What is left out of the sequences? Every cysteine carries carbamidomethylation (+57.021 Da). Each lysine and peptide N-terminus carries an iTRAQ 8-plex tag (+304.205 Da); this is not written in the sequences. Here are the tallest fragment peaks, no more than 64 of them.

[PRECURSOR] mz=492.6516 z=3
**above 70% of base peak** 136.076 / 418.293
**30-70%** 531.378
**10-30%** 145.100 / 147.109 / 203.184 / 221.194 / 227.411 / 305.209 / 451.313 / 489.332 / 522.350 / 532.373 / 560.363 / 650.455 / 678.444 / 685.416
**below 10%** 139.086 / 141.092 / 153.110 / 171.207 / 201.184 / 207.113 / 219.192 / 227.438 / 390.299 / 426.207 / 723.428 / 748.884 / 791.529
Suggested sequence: ILFIYAK
Confidence: firm, 98%
Theoretical neutral mass: 1474.9373 Da | Mass error: -2.9 ppm | Backbone bonds with an ion: 6 of 6 | From protein: TBC1 domain family member 13 (TBC1D13, A0A8C2SKU5) | Position in protein: 213-219 | Species: Capra hircus | Residues the ladder does not order: none
Fragment annotation:
Imm-Y: 136.076
b1: 418.293
b2: 531.378
y1: 451.313
b3: 678.444
intact tag: 305.209
y2: 522.350
y3: 685.416
a3: 650.455
a1: 390.299
b4: 791.529

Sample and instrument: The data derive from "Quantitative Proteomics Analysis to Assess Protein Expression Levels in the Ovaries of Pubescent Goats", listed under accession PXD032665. Derived from Capra hircus. Recorded for this sample: strain: Anhui white goat; material: ovary; itraq mix: prepubertal and pubertal ovaries. Digest: trypsin. Source instrument: Q Exactive HF.